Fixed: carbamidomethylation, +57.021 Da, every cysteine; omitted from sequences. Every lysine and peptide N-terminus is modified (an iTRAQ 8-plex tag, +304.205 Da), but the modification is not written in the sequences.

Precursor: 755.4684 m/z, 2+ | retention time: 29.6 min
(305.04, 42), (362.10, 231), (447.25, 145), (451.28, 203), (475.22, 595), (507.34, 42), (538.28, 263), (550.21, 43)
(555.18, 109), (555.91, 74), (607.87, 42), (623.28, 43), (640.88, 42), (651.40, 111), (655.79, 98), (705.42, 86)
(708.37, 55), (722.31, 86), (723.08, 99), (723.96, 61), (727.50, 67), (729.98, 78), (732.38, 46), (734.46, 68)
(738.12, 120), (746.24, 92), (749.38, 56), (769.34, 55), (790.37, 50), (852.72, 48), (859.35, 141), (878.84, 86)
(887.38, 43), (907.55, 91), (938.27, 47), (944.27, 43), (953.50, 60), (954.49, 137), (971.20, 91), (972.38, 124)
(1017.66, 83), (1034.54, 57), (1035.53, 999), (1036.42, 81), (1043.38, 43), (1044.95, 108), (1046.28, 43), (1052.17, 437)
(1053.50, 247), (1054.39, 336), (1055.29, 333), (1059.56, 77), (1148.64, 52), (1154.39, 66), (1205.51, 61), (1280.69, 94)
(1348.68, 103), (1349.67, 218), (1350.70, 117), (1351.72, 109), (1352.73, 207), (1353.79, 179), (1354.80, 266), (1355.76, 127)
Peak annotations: y6 1035.53; b2 475.22; y2 538.28; b1 362.10; y1 451.28; a2 447.25; b5 859.35; b6-H2O 954.49; b6 972.38; y3 651.40; precursor-H2O²⁺ 746.24; y6 13C 1036.42; b7 1059.56; y4-H2O 734.46; y7 1148.64
Leading candidate: GLPWTISK, 99%
Molecular formula: C57[13C]14H116N16[15N]2O17; Calculated monoisotopic mass: 1508.9176 Da; Share of listed intensity explained: 39%; Bonds covered: 5 of 7; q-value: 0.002; Source protein: Oxaloacetate tautomerase FMP41, mitochondrial (FMP41, P53889); Protein's organism: Saccharomyces cerevisiae; Stretches of unproven order: P3-T5

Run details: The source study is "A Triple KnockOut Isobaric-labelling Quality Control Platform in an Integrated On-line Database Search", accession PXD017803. Species sampled: Saccharomyces cerevisiae. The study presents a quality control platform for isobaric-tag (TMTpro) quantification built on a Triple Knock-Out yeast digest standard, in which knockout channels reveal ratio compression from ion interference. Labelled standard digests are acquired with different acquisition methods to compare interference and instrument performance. Cleavage enzyme: trypsin. Fragmentation: CID. Fragment tolerance: 0.5 m/z.